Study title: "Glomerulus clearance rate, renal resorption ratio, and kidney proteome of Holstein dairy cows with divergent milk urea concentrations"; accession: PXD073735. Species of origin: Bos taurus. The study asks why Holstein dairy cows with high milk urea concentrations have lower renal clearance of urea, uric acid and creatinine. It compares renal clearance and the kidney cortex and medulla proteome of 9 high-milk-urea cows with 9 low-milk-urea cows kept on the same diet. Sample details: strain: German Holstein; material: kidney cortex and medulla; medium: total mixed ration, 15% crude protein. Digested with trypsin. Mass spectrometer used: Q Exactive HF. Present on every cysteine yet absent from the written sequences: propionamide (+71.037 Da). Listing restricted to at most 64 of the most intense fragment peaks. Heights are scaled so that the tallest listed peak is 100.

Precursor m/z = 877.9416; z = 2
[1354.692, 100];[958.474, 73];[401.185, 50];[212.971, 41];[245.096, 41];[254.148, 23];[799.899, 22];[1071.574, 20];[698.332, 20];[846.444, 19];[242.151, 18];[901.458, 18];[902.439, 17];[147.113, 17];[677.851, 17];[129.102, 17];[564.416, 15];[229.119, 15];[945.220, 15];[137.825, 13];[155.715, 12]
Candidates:
#1 VGPM(ox)PWLGPQTDEAIK: good, 90%
Monoisotopic mass: 1753.8709 Da; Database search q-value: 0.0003; Source protein: Ferrochelatase, mitochondrial (FECH, P22600); Organism: Bos taurus; Residues whose order the peaks leave open: V1-G2, P5-W6, P9-I15
Peak assignments: 129.102 -> a(2), 147.113 -> y(1), 245.096 -> PM(ox) internal, 254.148 -> b(3), 401.185 -> b(4), 677.851 -> y(12)^2+, 698.332 -> PM(ox)PWLG internal, 799.899 -> y(14)^2+, 901.458 -> y(8), 958.474 -> y(9), 1071.574 -> y(10), 1354.692 -> y(12)